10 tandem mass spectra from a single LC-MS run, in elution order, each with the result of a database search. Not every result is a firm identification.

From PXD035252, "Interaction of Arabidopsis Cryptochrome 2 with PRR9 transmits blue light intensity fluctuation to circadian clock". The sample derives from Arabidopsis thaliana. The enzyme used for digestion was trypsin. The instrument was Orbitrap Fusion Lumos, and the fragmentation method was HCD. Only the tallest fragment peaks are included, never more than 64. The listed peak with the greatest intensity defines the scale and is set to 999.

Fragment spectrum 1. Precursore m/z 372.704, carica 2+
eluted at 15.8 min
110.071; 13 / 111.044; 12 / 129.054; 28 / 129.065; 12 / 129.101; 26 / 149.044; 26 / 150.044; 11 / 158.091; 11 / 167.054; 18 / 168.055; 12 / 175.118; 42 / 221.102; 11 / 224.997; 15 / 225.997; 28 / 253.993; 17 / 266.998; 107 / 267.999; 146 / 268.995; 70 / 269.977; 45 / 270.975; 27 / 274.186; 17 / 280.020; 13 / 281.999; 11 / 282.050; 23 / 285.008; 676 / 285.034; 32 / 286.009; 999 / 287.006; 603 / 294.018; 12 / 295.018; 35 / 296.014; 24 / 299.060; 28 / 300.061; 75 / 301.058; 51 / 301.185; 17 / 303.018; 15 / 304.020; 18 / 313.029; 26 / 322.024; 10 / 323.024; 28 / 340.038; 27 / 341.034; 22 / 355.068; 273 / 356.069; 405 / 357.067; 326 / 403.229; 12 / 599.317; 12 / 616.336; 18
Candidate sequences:
  GANVEVR (prob. 55%)
Ions assigned:
  175.118 y1
  616.336 y5
  274.186 y2
  129.065 b2
  403.229 y3
  158.091 y1-17

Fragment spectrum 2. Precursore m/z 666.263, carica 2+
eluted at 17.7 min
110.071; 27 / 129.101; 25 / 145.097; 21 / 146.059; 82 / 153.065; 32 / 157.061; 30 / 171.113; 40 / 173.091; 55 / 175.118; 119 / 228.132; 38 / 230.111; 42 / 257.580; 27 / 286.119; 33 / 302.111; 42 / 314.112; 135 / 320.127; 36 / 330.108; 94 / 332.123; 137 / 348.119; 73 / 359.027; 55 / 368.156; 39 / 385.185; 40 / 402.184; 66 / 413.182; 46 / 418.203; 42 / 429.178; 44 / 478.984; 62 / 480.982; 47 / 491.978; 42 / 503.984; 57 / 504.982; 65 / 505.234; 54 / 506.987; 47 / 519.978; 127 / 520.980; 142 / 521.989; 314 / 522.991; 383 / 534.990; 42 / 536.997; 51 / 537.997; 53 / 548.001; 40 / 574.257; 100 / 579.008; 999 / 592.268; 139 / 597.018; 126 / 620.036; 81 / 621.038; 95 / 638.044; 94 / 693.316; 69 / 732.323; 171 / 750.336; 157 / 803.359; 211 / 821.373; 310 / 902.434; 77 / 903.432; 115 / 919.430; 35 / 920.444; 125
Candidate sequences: unassigned

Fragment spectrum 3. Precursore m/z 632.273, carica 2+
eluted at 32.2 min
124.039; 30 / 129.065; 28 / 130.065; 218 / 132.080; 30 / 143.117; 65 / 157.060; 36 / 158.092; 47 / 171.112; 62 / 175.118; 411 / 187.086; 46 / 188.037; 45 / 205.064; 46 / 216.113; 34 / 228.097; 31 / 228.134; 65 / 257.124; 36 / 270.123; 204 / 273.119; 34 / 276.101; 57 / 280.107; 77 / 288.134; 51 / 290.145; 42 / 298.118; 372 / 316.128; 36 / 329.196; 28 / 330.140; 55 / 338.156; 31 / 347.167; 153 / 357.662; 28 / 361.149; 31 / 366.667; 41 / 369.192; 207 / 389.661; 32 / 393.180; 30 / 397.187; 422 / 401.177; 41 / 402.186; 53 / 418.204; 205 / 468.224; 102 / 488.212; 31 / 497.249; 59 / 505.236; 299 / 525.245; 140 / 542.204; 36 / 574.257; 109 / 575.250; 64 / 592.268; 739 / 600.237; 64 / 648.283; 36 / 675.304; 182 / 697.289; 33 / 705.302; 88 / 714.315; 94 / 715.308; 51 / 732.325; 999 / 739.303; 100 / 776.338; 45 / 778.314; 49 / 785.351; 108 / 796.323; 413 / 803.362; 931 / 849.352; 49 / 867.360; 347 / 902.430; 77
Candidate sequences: unknown

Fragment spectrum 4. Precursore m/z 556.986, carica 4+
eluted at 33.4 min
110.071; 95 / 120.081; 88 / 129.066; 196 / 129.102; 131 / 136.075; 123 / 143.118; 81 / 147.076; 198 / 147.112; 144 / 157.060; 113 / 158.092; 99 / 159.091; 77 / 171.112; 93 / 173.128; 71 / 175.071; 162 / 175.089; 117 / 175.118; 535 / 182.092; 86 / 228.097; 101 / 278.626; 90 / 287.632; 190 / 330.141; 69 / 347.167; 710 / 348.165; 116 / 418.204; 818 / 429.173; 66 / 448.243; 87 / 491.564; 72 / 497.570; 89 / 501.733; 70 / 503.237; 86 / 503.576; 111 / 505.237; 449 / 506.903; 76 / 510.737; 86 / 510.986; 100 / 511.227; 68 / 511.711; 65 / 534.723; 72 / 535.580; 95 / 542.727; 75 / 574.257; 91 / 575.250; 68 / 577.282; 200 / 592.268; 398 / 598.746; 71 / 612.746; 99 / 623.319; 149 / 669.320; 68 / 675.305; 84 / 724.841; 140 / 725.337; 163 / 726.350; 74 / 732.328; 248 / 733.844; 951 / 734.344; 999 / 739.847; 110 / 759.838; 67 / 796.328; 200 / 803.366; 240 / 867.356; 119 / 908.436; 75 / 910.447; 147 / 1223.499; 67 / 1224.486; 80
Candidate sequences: unknown

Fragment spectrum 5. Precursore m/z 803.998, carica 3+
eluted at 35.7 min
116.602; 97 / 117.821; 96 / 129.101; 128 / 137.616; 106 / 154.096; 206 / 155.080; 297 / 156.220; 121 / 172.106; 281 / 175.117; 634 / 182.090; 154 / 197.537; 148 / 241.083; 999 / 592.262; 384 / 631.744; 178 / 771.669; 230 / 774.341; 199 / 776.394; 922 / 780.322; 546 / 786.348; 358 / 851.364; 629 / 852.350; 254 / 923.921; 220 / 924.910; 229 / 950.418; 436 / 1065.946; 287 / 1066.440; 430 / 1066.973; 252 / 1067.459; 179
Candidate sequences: no peptide assigned

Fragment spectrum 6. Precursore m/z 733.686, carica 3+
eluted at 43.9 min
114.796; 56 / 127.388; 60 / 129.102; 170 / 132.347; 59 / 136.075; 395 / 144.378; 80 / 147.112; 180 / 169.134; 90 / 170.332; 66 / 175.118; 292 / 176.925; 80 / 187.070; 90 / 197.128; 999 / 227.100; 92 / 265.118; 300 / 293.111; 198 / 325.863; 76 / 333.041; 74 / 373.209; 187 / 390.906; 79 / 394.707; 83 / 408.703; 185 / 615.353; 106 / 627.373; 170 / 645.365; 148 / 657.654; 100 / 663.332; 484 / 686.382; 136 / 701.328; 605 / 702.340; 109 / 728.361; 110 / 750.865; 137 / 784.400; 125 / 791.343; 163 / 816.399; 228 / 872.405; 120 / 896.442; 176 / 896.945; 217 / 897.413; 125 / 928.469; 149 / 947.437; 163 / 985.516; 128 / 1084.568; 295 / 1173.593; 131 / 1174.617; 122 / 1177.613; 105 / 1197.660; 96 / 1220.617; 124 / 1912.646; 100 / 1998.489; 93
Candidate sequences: unidentified

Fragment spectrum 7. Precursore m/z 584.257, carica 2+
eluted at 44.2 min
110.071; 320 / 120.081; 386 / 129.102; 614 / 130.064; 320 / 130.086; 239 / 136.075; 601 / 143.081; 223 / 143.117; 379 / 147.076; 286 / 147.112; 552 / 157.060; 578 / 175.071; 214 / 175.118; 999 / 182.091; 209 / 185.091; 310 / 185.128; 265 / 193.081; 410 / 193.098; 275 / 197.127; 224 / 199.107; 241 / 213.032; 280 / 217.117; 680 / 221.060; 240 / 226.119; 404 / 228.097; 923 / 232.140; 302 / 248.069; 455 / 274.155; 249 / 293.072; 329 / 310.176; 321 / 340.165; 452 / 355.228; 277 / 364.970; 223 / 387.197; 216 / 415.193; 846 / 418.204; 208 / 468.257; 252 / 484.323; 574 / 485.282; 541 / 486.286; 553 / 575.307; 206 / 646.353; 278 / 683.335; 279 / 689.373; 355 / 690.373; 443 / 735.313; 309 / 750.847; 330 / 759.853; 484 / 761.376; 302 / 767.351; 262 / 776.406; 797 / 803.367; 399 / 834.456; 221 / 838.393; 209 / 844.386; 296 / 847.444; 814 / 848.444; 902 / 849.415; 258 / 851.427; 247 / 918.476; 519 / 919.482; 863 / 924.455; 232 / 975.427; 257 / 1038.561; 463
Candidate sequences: no confident match

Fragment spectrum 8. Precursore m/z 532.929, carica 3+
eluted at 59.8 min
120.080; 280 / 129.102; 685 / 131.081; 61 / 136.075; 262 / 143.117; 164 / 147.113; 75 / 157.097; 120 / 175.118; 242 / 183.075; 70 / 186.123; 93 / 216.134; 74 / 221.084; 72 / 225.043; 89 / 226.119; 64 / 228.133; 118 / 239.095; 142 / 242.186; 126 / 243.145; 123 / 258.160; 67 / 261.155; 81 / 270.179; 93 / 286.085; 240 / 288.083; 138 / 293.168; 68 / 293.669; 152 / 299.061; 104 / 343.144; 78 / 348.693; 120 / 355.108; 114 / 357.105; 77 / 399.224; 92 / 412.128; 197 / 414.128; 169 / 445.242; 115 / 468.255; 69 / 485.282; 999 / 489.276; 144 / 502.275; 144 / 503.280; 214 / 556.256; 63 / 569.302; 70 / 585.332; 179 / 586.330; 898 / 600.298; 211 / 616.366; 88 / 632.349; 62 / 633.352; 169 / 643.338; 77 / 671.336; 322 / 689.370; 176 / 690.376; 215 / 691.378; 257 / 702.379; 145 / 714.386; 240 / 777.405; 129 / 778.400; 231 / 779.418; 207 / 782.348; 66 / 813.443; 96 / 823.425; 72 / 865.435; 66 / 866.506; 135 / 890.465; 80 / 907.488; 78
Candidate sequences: not identified

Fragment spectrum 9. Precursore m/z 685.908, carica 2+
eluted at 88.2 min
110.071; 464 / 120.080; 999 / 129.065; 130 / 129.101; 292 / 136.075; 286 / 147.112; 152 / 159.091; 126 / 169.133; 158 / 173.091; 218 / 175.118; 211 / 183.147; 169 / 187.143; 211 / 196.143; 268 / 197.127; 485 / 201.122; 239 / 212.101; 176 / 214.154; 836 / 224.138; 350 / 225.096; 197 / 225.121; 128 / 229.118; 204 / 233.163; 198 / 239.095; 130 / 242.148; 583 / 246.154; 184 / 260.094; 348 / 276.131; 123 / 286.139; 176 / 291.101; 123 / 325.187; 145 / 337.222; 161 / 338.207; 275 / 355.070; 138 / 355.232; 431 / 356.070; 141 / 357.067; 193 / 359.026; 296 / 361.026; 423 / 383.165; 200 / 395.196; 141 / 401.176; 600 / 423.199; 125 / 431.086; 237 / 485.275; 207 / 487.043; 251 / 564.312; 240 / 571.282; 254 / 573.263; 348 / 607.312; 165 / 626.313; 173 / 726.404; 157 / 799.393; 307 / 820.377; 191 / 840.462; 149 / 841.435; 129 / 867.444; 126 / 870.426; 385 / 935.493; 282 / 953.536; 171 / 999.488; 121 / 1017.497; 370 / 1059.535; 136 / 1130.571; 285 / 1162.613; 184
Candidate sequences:
  KAERQNLITGIK (prob. 35%)
Ions assigned:
  129.101 y1-18
  485.275 b4
  953.536 b8
  147.112 y1
  840.462 b7

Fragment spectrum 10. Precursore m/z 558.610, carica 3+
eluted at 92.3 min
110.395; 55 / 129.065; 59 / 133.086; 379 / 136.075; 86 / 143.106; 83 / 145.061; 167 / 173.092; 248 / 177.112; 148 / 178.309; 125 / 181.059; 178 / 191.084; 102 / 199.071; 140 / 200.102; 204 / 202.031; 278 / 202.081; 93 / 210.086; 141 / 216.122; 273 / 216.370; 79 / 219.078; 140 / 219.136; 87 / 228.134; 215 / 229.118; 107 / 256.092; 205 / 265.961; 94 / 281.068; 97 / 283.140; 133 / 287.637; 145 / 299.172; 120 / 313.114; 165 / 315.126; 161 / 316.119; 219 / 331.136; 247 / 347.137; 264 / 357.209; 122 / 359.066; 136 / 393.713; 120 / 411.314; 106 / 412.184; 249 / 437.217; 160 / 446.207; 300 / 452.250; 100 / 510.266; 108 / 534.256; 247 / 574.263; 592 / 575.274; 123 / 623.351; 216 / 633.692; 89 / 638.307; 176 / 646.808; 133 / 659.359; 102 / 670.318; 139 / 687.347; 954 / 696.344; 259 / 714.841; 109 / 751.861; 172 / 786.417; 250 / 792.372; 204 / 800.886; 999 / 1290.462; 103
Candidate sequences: none found